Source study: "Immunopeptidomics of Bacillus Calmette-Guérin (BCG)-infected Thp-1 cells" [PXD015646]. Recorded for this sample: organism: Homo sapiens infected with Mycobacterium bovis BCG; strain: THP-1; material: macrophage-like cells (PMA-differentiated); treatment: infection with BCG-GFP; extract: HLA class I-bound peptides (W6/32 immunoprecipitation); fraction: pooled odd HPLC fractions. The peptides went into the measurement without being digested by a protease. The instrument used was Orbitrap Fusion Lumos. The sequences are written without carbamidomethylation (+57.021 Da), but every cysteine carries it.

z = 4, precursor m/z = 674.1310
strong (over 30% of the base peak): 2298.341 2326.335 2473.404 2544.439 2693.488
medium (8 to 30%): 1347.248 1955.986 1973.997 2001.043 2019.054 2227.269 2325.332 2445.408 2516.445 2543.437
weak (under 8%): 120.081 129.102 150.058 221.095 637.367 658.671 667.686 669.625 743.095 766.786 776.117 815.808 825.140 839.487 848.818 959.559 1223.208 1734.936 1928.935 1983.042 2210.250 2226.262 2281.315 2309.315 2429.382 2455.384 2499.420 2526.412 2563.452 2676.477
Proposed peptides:
- [+42.0106]-SSKRTKTKTKKRPQRATSNVFAM	weak
Fragment matches:
ion	m/z
b21+	2473.40
b22+	2544.44
precursor+	2693.49
b20+	2326.34
a20+	2298.34
a22+	2516.45
a21+	2445.41
precursor++	1347.25
b19+	2227.27
b21+++	825.14
y1+	150.06
b22+++	848.82
b21-H2O+	2455.38
b20+++	776.12
b20-NH3+	2309.32
b22-H2O+	2526.41
y2+	221.10
imm. F	120.08
y15+	1734.94
b19+++	743.10
precursor-H2O++++	669.63
b19-NH3+	2210.25
b8+	959.56